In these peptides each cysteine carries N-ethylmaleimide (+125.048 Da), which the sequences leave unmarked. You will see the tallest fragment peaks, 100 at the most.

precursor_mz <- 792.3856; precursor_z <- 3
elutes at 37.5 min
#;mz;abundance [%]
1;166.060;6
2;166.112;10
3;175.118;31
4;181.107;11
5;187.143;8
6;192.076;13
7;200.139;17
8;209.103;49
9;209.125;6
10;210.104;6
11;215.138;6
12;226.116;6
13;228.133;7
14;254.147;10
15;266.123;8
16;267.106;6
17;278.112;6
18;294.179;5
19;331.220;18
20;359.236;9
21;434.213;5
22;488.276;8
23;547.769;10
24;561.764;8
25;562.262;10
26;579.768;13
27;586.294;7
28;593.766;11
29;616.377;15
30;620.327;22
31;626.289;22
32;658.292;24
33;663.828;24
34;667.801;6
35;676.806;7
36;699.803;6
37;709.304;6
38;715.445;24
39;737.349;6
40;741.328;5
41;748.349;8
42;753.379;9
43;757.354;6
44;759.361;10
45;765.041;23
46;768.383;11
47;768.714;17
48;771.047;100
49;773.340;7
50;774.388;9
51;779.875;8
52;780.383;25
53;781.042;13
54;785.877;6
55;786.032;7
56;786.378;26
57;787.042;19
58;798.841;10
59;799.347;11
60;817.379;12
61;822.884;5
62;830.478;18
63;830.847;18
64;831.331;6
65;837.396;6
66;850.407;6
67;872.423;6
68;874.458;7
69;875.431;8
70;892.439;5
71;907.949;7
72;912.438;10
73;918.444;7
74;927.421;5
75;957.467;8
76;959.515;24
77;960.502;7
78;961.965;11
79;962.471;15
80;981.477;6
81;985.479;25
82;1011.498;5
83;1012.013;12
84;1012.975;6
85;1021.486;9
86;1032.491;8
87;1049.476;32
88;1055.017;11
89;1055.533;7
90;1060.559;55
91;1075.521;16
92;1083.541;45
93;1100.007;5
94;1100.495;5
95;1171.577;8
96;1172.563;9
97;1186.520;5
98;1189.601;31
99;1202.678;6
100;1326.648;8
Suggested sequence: LGLM[+15.9949]RDDTMHETEDVKEAIR (99%)
Chemical formula: C97H163N29O36S2; Matched intensity: 43%; Cleavages seen: 13 of 19; From protein: Cytochrome b-c1 complex subunit 7 (Uqcrb, K3W4V0); Organism: Rattus norvegicus; Neutral mass: 2374.135 Da; Residues the ladder does not order: L1-D6, A18-I19
Identified fragments: 771.047 (precursor-CH4SO(3+)); 1060.559 (y9); 1049.476 (b9); 1189.601 (y10); 175.118 (y1); 786.378 (precursor-H2O(3+)); 985.479 (b9-CH4SO); 715.445 (y6); 663.828 (y11(2+)); 959.515 (y8); 658.292 (b11(2+)); 830.478 (y7); 830.847 (b14(2+)); 616.377 (y5); 817.379 (b7); 593.766 (b10(2+)); 1172.563 (y10-NH3); 359.236 (y3); 488.276 (y4); 779.875 (y13(2+)); 1171.577 (y10-H2O); 1326.648 (y11); 773.340 (b13(2+)); 918.444 (b8); 586.294 (y10-H2O(2+)); 837.396 (y14(2+)); 699.803 (b12-H2O(2+)); 1186.520 (b10)

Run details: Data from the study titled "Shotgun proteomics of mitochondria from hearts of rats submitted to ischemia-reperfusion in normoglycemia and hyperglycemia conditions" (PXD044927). Species of origin: Rattus norvegicus. Mitochondria isolated from perfused hearts; proteins briefly run into SDS-PAGE, single band excised, trypsin digested; label-free LC-MS/MS on Q Exactive HF. The protein sample was treated with trypsin for digestion. The instrument used was Q Exactive HF.